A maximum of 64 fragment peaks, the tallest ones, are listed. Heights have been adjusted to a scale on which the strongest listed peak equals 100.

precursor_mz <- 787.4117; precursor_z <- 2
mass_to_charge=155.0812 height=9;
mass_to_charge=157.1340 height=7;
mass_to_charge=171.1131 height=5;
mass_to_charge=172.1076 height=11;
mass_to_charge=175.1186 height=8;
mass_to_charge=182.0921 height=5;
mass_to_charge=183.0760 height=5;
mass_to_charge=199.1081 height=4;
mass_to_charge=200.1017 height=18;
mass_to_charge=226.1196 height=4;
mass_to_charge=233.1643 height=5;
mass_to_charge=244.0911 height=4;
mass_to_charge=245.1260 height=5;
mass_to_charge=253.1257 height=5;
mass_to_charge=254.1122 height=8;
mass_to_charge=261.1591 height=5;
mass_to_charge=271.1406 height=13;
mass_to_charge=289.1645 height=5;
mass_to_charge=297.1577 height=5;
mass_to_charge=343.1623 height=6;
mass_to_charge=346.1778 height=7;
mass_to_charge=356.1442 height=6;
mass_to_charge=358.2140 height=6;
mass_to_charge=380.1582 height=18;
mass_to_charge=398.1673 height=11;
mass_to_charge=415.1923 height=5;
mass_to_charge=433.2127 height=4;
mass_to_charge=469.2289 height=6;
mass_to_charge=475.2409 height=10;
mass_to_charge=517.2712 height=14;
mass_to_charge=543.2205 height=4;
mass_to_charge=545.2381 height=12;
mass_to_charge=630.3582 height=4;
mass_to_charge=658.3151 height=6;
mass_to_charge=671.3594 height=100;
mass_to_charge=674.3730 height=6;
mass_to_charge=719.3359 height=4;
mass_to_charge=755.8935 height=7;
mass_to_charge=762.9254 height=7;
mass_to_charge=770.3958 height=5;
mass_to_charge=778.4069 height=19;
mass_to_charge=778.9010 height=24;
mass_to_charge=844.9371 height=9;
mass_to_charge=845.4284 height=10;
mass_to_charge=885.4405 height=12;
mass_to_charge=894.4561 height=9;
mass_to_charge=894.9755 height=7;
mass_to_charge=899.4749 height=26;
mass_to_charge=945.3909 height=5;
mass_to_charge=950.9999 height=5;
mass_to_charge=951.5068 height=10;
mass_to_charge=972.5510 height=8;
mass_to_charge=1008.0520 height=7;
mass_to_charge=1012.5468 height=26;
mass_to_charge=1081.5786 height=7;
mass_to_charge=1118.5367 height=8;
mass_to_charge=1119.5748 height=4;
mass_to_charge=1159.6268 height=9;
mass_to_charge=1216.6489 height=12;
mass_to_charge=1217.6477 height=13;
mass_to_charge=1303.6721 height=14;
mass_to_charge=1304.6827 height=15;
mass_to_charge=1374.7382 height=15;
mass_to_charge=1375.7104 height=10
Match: QAASGFLLDPVWNR (99%)
PTMs: none | Molecular formula: C72H108N20O20 | Calculated mass: 1572.8049 Da | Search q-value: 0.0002 | Cleavage: one end was not made by the enzyme
Peak assignments:
mz,ion
172.1076,a2
175.1186,y1
182.0921,b2-H2O
183.0760,b2-NH3
200.1017,b2
233.1643,int. FL-CO
253.1257,b3-H2O
254.1122,b3-NH3
261.1591,int. FL
271.1406,b3
289.1645,y2
398.1673,b5-NH3
415.1923,b5
475.2409,y3
545.2381,b6-NH3
658.3151,b7-NH3
671.3594,y5
778.4069,parent-H2O^2
778.9010,parent-NH3^2
885.4405,b9-H2O
899.4749,y7
1012.5468,y8
1081.5786,b11-H2O
1159.6268,y9
1216.6489,y10
1217.6477,y10 isotope
1303.6721,y11
1304.6827,y11 isotope

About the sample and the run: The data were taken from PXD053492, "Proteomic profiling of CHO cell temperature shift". Organism: Cricetulus griseus. Experimental condition: strain: CHO-K1 (monoclonal antibody producing); material: cells; medium: SFM-II; treatment: 37 °C (no shift). Enzyme: trypsin. Setup: Orbitrap Eclipse, HCD.